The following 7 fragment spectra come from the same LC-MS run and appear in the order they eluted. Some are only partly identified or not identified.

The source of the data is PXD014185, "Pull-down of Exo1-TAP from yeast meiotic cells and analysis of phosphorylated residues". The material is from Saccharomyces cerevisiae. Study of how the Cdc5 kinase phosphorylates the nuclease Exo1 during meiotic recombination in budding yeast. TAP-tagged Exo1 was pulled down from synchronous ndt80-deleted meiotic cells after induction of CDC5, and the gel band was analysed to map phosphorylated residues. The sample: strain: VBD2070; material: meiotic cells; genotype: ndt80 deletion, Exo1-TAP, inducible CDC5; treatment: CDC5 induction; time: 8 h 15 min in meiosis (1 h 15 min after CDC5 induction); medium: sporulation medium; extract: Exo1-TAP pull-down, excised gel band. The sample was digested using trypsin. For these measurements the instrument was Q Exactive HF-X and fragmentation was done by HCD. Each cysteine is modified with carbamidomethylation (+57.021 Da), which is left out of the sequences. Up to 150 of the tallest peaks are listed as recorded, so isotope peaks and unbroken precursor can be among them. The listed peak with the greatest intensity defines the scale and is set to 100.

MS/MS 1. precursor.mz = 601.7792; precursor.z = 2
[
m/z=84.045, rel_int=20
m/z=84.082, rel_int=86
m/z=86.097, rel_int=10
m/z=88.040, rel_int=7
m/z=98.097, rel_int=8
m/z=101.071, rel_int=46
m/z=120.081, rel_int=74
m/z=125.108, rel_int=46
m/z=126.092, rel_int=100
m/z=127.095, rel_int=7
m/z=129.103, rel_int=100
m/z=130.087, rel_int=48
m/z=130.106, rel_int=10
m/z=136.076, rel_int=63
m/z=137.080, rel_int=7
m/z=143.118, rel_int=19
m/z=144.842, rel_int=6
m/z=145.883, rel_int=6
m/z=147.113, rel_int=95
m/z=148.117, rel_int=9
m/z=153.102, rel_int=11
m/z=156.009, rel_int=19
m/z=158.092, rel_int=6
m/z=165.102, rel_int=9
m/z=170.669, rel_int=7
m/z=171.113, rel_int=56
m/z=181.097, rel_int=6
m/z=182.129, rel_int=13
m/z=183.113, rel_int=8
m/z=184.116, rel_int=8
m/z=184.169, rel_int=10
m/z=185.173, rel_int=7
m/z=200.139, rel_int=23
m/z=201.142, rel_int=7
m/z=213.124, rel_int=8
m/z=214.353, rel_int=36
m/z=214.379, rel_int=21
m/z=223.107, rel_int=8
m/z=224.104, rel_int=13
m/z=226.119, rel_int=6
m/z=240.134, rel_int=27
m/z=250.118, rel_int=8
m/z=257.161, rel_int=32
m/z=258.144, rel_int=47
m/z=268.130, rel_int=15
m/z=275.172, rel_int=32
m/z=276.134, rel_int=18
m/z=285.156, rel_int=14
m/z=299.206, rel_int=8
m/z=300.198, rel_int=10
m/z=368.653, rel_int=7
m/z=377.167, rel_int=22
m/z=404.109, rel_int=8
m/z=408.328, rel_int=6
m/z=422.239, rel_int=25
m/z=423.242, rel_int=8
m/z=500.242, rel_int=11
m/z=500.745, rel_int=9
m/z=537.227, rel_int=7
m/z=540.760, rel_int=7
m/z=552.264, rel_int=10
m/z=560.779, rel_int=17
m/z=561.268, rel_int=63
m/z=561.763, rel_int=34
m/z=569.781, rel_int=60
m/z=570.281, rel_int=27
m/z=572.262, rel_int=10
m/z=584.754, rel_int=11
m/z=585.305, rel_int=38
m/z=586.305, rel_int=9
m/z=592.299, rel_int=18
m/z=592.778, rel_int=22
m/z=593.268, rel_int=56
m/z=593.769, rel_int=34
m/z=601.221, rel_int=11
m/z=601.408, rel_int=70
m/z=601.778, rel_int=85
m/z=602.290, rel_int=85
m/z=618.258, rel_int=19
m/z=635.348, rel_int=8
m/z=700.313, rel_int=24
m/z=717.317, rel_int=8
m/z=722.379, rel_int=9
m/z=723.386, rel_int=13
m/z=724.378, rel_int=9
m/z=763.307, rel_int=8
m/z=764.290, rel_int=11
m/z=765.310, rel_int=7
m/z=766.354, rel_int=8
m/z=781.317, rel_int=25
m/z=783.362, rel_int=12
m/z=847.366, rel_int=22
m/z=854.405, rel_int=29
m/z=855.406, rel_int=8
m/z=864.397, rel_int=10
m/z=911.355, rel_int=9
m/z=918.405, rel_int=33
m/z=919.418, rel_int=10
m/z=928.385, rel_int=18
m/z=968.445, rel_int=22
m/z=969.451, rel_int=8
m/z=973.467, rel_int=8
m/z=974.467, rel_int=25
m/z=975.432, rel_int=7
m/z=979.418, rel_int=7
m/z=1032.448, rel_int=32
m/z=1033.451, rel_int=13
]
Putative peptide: [+42.0106]-KNAM[+15.9949]DYFQK (confidence 90%)
Modified residues: acetylation on the N-terminus and oxidation on M4
Calculated mass: 1201.5438 Da
Backbone bonds with an ion: 7 of 8
From protein: Exodeoxyribonuclease 1 (EXO1, P39875)
Annotation: 129.10 (y1-H2O) | 147.11 (y1) | 84.08 (imm(K-NH3)) | 601.78 (parent++) | 120.08 (imm(F)) | 136.08 (imm(Y)) | 569.78 (parent-CH4SO++) | 593.27 (parent-NH3++) | 171.11 (b1) | 130.09 (y1-NH3) | 258.14 (y2-NH3) | 101.07 (imm(Q)) | 585.31 (y4) | 593.77 (parent-NH3++ M+1) | 918.41 (y7) | 275.17 (y2) | 1032.45 (y8) | 257.16 (a2) | 854.41 (y7-CH4SO) | 570.28 (parent-CH4SO++ M+1) | 422.24 (y3) | 781.32 (b6) | 968.45 (y8-CH4SO) | 847.37 (y6) | 592.78 (parent-H2O++) | 84.05 (imm(Q-NH3)) | 618.26 (b5) | 143.12 (a1) | 928.39 (b7) | 276.13 (internal-FQ) | 268.13 (b2-NH3) | 285.16 (b2) | 1033.45 (y8 M+1) | 764.29 (b6-NH3) | 130.11 (y1-H2O M+1) | 586.31 (y4 M+1) | 148.12 (y1 M+1) | 911.36 (b7-NH3) | 763.31 (b6-H2O) | 969.45 (y8-CH4SO M+1) | 423.24 (y3 M+1) | 717.32 (b6-CH4SO) | 855.41 (y7-CH4SO M+1) | 88.04 (imm(D)) | 137.08 (imm(Y) M+1)

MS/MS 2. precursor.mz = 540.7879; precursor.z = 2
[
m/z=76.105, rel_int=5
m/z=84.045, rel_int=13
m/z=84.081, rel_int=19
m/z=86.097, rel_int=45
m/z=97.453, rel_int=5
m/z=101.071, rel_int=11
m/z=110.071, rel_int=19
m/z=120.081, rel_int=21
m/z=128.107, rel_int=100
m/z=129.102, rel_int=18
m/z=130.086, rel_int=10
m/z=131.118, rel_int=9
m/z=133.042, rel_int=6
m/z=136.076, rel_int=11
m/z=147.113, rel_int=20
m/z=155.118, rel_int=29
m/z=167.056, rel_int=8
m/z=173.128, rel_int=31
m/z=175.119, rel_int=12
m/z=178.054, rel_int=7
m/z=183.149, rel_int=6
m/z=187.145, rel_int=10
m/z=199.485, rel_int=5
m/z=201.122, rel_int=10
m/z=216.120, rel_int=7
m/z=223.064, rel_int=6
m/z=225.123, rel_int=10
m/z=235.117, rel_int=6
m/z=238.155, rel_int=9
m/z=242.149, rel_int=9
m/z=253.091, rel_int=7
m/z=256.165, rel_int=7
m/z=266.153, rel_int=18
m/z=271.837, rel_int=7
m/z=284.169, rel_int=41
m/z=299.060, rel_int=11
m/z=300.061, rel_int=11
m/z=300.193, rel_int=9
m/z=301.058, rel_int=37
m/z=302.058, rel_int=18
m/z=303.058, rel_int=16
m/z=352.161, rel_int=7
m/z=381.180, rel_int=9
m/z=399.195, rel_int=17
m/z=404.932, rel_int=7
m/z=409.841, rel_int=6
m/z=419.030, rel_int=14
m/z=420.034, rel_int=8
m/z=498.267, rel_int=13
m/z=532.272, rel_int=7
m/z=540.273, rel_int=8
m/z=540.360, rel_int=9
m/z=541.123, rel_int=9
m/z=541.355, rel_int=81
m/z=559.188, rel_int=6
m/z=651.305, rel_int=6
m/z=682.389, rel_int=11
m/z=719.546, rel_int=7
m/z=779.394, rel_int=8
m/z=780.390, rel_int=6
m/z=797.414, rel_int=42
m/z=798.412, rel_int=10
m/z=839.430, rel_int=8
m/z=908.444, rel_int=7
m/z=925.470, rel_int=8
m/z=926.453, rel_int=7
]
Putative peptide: [+42.0106]-LQDAIVDHK (confidence 90%)
Modified residues: acetylation on the N-terminus
Calculated mass: 1079.5611 Da
Backbone bonds with an ion: 6 of 8
From protein: Eisosome protein 1 (EIS1, Q05050)
Annotation: 128.11 (a1) | 86.10 (imm(L/I)) | 797.41 (b7) | 284.17 (y2) | 147.11 (y1) | 110.07 (imm(H)) | 84.08 (imm(K-NH3)) | 129.10 (y1-H2O) | 266.15 (b2-H2O) | 399.20 (b3) | 84.05 (imm(Q-NH3)) | 498.27 (y4) | 682.39 (b6) | 101.07 (imm(Q)) | 130.09 (y1-NH3) | 798.41 (b7 M+1) | 381.18 (b3-H2O) | 779.39 (b7-H2O) | 925.47 (y8) | 532.27 (parent-NH3++) | 253.09 (internal-DH) | 908.44 (y8-NH3) | 256.17 (a2) | 352.16 (internal-VDH) | 780.39 (b7-H2O M+1)

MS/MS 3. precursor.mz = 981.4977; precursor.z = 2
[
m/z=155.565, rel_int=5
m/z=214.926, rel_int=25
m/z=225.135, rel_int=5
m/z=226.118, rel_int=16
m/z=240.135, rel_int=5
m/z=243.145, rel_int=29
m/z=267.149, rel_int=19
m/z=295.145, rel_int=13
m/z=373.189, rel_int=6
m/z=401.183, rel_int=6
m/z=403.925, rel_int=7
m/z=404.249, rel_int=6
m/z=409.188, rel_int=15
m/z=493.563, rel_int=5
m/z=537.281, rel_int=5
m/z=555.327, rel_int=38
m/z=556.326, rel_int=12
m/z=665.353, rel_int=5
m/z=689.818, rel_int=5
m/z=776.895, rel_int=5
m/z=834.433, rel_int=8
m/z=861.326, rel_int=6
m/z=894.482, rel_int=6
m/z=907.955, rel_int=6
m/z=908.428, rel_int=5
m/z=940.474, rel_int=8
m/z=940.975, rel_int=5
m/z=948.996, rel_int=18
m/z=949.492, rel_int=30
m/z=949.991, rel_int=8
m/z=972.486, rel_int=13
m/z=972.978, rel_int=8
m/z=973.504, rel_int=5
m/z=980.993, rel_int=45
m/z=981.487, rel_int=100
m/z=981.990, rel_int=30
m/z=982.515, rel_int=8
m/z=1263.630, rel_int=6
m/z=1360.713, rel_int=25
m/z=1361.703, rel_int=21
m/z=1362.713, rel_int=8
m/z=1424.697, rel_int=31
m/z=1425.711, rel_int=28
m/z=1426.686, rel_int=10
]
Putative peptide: FFNKPSM[+15.9949]TVVENFKEK at M+1 (confidence 85%); alternatively another sequence or form (confidence 15%)
Modified residues: oxidation on M7
Calculated mass: 1959.9764 Da
Backbone bonds with an ion: 6 of 15
From protein: Exodeoxyribonuclease 1 (EXO1, P39875)
Annotation: 981.49 (parent++ M+1) | 980.99 (parent++) | 1424.70 (y12) | 981.99 (parent++ M+2) | 949.49 (parent-CH4SO++ M+1) | 1425.71 (y12 M+1) | 1360.71 (y12-CH4SO) | 267.15 (a2) | 949.00 (parent-CH4SO++) | 409.19 (b3) | 972.49 (parent-NH3++) | 295.15 (b2) | 949.99 (parent-CH4SO++ M+2) | 834.43 (b14-H2O++) | 907.96 (b15++) | 404.25 (y3) | 665.35 (y5) | 776.90 (y13++) | 537.28 (b4)

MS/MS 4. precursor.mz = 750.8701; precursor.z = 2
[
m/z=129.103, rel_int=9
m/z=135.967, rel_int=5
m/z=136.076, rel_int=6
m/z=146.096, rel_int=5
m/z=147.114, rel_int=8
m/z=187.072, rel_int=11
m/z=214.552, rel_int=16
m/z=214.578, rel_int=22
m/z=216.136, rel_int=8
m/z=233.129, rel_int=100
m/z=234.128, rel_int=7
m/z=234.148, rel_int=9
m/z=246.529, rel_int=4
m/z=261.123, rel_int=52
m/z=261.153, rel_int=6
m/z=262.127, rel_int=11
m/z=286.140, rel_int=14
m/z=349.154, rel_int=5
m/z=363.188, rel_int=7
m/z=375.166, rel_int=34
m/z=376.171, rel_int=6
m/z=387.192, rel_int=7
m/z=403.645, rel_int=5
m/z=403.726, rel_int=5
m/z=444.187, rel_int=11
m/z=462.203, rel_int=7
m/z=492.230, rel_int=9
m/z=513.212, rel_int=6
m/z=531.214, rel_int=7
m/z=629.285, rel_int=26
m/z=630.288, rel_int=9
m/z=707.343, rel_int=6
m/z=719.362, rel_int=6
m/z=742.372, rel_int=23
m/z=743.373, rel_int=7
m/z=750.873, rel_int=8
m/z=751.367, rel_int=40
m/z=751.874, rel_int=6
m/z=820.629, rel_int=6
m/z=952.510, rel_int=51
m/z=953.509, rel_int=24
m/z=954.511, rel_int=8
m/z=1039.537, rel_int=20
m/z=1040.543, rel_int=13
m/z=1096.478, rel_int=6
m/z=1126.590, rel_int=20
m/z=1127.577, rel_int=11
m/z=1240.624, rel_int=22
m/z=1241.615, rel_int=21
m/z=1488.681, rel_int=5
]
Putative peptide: [+26.0157]-SFNSSPILHEESK (confidence 75%); alternatively another sequence or form (confidence 25%)
Annotation: 233.13 (a2) | 261.12 (b2) | 952.51 (y8) | 375.17 (b3) | 629.29 (y5) | 953.51 (y8 M+1) | 742.37 (y6) | 1240.62 (y11) | 1126.59 (y10) | 1039.54 (y9) | 1040.54 (y9 M+1) | 262.13 (b2 M+1) | 444.19 (b4-H2O) | 129.10 (y1-H2O) | 234.15 (y2) | 492.23 (y4) | 630.29 (y5 M+1) | 954.51 (y8 M+2) | 750.87 (parent++) | 216.14 (y2-H2O) | 147.11 (y1) | 462.20 (b4) | 743.37 (y6 M+1) | 531.21 (b5-H2O) | 363.19 (y3) | 376.17 (b3 M+1)

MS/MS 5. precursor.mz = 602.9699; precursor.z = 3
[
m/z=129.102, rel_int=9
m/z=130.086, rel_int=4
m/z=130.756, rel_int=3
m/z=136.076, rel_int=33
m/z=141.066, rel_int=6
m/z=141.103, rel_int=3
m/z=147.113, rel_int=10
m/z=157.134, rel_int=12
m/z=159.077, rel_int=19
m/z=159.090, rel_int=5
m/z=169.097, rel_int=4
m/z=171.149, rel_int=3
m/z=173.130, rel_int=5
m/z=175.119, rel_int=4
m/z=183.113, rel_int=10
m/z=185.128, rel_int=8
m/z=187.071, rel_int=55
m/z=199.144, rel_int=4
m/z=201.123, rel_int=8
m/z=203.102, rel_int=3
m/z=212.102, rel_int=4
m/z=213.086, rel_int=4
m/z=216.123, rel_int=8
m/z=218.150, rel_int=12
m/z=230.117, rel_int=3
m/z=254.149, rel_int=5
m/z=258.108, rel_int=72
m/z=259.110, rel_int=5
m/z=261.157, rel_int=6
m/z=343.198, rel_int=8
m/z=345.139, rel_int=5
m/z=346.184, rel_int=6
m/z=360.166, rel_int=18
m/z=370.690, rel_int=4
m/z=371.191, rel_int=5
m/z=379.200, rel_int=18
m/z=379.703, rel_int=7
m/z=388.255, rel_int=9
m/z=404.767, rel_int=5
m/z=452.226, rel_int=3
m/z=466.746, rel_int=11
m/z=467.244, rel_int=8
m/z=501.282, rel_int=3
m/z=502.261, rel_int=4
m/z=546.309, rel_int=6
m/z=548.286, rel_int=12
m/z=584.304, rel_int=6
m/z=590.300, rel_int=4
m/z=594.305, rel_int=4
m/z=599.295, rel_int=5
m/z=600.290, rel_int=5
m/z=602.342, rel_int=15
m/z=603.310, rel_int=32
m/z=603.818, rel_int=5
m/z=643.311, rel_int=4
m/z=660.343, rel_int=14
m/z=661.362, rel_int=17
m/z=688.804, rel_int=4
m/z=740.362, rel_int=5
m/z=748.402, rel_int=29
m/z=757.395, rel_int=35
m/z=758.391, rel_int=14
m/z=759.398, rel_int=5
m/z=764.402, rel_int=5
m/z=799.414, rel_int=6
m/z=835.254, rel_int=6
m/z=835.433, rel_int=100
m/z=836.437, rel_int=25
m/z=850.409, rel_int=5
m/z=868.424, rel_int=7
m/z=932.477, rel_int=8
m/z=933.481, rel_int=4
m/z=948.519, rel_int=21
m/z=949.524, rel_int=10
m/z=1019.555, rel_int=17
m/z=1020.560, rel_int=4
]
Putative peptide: LSHNFLSSYPNSLGNR at M+1 (confidence 99%)
Modified residues: none
Calculated mass: 1804.8856 Da
Backbone bonds with an ion: 8 of 15
From protein: E3 ubiquitin-protein ligase HUL5 (HUL5, P53119)
Annotation: 757.40 (y7) | 136.08 (imm(Y)) | 379.20 (y7++) | 660.34 (y6) | 183.11 (b2-H2O) | 201.12 (b2) | 379.70 (y7++ M+1) | 868.42 (b8-H2O) | 799.41 (b7) | 346.18 (y3) | 173.13 (a2) | 740.36 (y7-NH3) | 371.19 (y7-NH3++ M+1) | 599.30 (b5) | 175.12 (y1) | 370.69 (y7-NH3++) | 643.31 (y6-NH3) | 452.23 (b4)

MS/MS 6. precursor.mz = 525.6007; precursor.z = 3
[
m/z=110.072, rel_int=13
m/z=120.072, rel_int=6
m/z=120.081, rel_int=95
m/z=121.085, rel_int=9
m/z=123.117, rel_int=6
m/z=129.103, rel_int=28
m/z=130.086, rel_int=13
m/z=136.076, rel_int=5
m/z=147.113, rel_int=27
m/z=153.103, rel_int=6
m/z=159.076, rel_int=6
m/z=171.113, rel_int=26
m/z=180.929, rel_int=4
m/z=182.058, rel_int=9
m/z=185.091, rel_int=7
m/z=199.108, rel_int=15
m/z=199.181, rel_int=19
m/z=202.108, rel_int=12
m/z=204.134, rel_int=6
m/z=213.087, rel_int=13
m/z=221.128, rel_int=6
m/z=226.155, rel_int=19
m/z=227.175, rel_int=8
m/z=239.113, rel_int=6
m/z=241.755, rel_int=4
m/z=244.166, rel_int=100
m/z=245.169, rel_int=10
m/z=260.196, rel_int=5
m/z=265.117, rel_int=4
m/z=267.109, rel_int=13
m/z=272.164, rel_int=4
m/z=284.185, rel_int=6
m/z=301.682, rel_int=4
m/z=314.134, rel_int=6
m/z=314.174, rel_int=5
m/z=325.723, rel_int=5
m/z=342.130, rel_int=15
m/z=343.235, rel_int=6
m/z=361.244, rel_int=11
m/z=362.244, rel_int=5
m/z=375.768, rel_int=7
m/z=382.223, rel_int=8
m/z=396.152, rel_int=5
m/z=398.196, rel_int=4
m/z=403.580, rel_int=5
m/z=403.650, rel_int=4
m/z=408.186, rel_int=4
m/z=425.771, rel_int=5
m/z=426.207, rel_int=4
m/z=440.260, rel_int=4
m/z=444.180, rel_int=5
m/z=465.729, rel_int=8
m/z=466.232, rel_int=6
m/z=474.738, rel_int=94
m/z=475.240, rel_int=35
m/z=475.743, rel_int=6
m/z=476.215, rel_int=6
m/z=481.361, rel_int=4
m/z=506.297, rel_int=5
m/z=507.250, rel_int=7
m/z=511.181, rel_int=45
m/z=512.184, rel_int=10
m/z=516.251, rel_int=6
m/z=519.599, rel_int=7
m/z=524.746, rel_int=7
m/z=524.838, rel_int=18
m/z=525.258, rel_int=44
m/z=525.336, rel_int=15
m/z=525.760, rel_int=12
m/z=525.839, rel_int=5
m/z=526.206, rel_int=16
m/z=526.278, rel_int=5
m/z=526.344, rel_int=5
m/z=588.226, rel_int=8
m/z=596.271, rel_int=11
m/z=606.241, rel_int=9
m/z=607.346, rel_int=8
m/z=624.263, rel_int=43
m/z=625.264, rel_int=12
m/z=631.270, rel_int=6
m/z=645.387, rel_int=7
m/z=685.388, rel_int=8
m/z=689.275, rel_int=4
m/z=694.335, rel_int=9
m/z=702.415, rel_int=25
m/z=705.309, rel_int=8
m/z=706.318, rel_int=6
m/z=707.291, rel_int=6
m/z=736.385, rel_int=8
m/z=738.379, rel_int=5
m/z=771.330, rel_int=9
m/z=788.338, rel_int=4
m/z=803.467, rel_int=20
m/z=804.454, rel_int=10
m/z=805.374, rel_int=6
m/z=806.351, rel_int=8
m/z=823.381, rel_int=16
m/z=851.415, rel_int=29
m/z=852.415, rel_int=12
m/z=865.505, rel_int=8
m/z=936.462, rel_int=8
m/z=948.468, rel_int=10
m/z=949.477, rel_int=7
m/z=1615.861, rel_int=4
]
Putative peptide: HEEDIFTGNGITIK at M+1 (confidence 99%)
Modified residues: none
Calculated mass: 1572.7784 Da
Backbone bonds with an ion: 10 of 13
From protein: Carnitine O-acetyltransferase YAT2 (YAT2, P40017)
Annotation: 120.08 (imm(F)) | 511.18 (b4) | 624.26 (b5) | 129.10 (y1-H2O) | 147.11 (y1) | 702.42 (y7) | 803.47 (y8) | 130.09 (y1-NH3) | 110.07 (imm(H)) | 267.11 (b2) | 625.26 (b5 M+1) | 361.24 (y3) | 596.27 (a5) | 512.18 (b4 M+1) | 121.09 (imm(F) M+1) | 771.33 (b6) | 685.39 (y7-NH3) | 645.39 (y6) | 519.60 (parent-NH3+++) | 239.11 (a2) | 343.24 (y3-H2O) | 260.20 (y2) | 396.15 (b3) | 362.24 (y3 M+1)

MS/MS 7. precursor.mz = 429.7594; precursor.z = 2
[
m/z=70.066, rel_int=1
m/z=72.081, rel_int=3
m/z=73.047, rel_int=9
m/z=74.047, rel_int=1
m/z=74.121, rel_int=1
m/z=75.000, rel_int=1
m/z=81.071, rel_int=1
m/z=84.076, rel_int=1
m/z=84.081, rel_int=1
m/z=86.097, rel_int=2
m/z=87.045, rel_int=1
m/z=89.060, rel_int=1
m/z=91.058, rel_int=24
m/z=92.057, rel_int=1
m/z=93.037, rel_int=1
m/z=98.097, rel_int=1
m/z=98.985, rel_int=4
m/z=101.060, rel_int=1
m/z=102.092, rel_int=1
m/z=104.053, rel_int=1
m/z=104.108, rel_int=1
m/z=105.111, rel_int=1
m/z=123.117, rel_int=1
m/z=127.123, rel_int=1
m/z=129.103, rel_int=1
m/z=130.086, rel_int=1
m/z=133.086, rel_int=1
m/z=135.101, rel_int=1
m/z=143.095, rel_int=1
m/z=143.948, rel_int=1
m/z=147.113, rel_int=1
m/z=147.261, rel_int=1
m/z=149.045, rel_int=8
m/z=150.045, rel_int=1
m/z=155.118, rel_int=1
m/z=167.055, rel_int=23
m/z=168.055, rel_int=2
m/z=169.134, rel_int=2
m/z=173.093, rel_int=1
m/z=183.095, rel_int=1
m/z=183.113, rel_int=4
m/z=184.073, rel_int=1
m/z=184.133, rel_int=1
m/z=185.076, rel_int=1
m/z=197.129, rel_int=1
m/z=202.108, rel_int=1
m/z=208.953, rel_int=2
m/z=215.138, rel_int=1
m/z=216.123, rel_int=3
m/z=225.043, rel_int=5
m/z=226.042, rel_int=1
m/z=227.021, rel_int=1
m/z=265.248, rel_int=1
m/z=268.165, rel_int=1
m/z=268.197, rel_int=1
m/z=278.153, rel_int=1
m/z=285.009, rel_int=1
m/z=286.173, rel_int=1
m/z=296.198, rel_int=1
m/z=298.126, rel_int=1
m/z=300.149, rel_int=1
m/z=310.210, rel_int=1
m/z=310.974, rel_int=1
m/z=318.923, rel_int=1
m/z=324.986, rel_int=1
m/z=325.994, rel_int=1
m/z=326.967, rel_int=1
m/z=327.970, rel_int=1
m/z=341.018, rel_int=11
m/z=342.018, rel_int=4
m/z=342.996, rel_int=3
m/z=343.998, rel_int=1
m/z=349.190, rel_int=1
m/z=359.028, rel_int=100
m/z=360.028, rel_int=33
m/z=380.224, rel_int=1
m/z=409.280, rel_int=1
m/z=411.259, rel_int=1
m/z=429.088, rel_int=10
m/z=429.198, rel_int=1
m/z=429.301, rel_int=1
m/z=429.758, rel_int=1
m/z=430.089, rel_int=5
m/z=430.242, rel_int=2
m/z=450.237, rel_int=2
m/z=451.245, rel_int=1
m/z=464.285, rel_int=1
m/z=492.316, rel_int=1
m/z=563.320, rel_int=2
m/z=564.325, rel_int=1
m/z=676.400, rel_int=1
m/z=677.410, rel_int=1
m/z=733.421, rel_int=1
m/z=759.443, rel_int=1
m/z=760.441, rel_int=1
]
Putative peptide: [+26.0157]-VGLITAMK (confidence 30%); alternatively another sequence or form (confidence 70%)
Annotation: 183.11 (b2) | 72.08 (imm(V)) | 563.32 (y5) | 450.24 (y4) | 86.10 (imm(L/I)) | 155.12 (a2) | 147.11 (y1) | 296.20 (b3) | 129.10 (y1-H2O) | 278.15 (y2) | 492.32 (b5-H2O) | 84.08 (imm(K-NH3)) | 130.09 (y1-NH3) | 98.10 (a1) | 564.33 (y5 M+1) | 104.05 (imm(M)) | 676.40 (y6) | 349.19 (y3) | 733.42 (y7) | 268.20 (a3) | 409.28 (b4) | 429.76 (parent++)